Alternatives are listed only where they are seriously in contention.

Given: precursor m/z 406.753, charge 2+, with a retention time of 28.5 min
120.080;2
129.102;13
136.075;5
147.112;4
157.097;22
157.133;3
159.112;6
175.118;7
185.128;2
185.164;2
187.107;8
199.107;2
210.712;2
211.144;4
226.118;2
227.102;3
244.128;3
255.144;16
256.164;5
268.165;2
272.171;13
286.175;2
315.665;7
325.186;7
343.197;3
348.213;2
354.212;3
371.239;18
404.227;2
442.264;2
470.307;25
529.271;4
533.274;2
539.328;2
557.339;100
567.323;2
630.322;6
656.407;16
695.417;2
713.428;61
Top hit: VGVSVVPR
ID confidence: secure, 99%
Next best: -
Modifications: none
Monoisotopic mass: 811.4916 Da
Bond coverage: 7 of 7
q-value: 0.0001
Protein match: Uncharacterized protein LOC116296163 isoform X1 (LOC116296163, A0A6P8I4Z4)
Residues whose order the peaks leave open: none
Ions assigned:
a2: 129.102
b2: 157.097
int. VS-CO: 159.112
y1: 175.118
int. VS: 187.107
int. GVS-H2O: 226.118
int. GVS: 244.128
y2-NH3: 255.144
b3: 256.164
int. VSV-H2O: 268.165
y2: 272.171
int. VSV: 286.175
b4-H2O: 325.186
b4: 343.197
y7-H2O++: 348.213
y3-NH3: 354.212
y3: 371.239
b5: 442.264
y4: 470.307
y5-H2O: 539.328
y5: 557.339
y6: 656.407
y7-H2O: 695.417
y7: 713.428

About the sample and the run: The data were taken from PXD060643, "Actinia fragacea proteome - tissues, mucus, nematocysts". The analysed material came from Actinia fragacea. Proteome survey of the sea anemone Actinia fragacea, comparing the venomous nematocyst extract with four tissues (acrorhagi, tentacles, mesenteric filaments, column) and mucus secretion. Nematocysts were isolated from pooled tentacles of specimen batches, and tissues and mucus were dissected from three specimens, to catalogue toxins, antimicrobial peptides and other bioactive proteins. Sample conditions: material: nematocysts; extract: SDT buffer protein extract, trypsin digest. Enzyme: trypsin. Instrument used: Q Exactive HF.